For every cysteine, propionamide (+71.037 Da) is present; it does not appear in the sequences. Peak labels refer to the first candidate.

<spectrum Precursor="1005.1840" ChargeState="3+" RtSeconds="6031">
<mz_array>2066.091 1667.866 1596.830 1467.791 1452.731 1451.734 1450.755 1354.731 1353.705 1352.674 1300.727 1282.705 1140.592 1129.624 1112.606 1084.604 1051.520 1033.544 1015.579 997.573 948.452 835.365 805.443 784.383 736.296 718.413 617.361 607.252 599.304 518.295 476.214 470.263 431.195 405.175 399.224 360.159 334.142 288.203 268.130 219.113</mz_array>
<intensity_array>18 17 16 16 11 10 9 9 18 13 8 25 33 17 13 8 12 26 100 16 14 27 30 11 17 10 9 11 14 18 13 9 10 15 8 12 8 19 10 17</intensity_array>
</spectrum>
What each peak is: 219.11 b2, 268.13 int. GLN(-17.03), 288.20 y2, 334.14 int. FAD, 360.16 int. MEV, 399.22 int. IPST, 405.18 b4, 431.20 int. AMEV, 470.26 int. PSTLA, 476.21 b5, 518.30 y4, 599.30 int. PSTLAE, 607.25 b6, 617.36 y5, 718.41 y6, 736.30 b7, 805.44 y7, 835.37 b8, 948.45 b9, 997.57 y9-H2O, 1015.58 y9, 1033.54 y20++, 1112.61 y10, 1282.71 y12, 1353.71 y26-H2O++, 1450.76 y14-NH3, 1467.79 y14, 1596.83 y15, 1667.87 y16, 2066.09 y20
Top hit: AFADAMEVIPSTLAENAGLN(-17.03)PISTVTELR
Probability: 0.45
Close rivals: AFADAMEVIPSTLAEN(-17.03)AGLNPISTVTELR (prob. 0.15)
The doubt is over which residue is modified.

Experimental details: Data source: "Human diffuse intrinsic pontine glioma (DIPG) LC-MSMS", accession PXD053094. Sample source (organism): Homo sapiens. Recorded for this sample: material: anti-Flag immunoprecipitate from whole-cell lysate; extract: Flag affinity pull-down, SDS-PAGE gel bands. Protein digestion was performed with trypsin. Spectra were acquired by HCD fragmentation; the instrument was Q Exactive HF.